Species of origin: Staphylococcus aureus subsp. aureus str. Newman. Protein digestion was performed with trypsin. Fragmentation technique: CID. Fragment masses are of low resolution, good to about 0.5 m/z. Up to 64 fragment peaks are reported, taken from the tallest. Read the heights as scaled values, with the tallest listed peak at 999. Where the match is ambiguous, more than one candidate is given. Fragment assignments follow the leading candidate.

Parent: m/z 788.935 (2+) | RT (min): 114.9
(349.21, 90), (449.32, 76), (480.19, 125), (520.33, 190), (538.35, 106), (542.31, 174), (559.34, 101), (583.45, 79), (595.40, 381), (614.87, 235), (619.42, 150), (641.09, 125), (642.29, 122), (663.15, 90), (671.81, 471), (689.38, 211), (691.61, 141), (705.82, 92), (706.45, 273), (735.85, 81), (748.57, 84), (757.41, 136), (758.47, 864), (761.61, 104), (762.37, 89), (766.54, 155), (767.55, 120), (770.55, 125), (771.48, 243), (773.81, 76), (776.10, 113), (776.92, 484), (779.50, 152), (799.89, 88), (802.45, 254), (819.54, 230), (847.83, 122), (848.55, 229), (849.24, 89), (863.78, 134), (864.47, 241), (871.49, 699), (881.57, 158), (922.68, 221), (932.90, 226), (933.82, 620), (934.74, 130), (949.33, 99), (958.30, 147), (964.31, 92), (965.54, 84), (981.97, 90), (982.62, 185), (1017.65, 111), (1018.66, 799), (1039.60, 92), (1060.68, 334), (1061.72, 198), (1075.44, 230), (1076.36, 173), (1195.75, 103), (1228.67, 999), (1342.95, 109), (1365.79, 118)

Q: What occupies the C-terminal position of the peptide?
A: The residue is lysine (K).

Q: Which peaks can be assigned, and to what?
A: 538.35 -> y6, 595.40 -> y7 +G, 758.47 -> y8 +Y, 871.49 -> y9 +I, 1018.66 -> y10 +F, 1228.67 -> y12 +PL, 614.87 -> y12²⁺, 1342.95 -> y13 +N, 671.81 -> y13²⁺, 349.21 -> b3 +AYN, 559.34 -> b5 +PL, 706.45 -> b6 +F, 819.54 -> b7 +I, 982.62 -> b8 +Y, 1039.60 -> b9 +G, 1195.75 -> b11 +GV, 1365.79 -> b13 +GL, 542.31 -> b5-NH3, 689.38 -> b6-NH3, 802.45 -> b7-NH3

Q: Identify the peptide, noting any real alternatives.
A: AYNPLFIYGGVGLGK[+8.0142]
Estimated probability: 99%

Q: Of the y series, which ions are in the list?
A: y6, y7, y8, y9, y10, y12 and y13.

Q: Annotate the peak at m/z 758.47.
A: The m/z 758.47 peak is y8, meaning the last 8 residues (YGGVGLGK), charge 1+.